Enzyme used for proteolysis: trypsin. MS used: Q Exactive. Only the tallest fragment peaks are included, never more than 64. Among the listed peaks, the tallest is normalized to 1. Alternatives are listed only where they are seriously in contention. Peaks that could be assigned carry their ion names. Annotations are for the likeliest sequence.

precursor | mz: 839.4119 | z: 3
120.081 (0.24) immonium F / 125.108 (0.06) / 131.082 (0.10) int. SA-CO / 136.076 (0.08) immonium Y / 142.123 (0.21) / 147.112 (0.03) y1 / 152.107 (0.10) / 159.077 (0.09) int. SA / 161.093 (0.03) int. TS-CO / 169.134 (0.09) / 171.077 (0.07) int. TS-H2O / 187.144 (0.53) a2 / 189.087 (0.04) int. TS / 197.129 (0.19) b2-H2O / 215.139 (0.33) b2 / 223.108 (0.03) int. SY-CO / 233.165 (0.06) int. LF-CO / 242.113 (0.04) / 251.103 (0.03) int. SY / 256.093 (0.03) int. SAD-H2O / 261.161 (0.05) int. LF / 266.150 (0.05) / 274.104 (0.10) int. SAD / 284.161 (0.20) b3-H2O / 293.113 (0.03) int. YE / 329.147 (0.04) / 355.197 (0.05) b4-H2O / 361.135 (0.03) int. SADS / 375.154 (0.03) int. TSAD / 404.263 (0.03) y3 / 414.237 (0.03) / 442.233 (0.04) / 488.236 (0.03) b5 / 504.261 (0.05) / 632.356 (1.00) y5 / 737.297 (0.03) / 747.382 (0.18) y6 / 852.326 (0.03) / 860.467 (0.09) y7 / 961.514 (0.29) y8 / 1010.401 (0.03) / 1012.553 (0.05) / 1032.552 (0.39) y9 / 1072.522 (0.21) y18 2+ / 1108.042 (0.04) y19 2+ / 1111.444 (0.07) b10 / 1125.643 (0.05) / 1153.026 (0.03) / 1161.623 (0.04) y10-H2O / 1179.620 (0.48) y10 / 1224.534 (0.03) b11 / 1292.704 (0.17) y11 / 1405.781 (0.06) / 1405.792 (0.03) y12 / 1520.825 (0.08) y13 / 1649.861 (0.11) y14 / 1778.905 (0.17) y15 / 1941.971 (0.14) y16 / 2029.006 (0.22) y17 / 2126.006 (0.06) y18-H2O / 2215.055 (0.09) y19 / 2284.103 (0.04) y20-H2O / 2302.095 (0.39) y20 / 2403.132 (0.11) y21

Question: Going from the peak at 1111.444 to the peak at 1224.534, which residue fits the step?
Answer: Difference 113.090, in line with leucine or isoleucine (L/I) (residue mass 113.084).

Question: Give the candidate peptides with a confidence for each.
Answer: LTSADSYEEDLLFATLDPMTRK (confidence 0.99)